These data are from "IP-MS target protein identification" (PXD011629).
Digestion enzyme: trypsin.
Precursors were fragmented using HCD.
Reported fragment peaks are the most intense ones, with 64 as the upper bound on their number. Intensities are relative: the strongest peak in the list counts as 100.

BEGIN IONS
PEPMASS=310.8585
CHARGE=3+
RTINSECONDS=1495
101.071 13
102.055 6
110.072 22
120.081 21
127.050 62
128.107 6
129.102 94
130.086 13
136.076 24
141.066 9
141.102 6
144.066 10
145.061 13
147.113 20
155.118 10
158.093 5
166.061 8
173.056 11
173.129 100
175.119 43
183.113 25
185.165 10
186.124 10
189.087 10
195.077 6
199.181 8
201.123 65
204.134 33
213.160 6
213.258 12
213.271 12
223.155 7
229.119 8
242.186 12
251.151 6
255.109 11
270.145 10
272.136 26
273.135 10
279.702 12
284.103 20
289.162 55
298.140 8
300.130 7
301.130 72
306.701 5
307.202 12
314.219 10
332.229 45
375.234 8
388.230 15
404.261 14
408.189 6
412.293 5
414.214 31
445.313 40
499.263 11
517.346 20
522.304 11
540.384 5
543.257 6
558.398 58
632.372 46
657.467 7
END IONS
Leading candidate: GDTVLLKGK [0.50]; GDTVLIKGK [0.50]
Precursor neutral mass: 929.554 Da
Annotated peaks, assuming the first:
- y1, 147.113
- y2, 204.134
- y3, 332.229
- y4, 445.313
- y5, 558.398
- y5(2+), 279.702
- y6, 657.467
- b2, 173.056
- y1-H2O, 129.102
- y1-NH3, 130.086
- y2-H2O, 186.124
- y3-H2O, 314.219
- a2, 145.061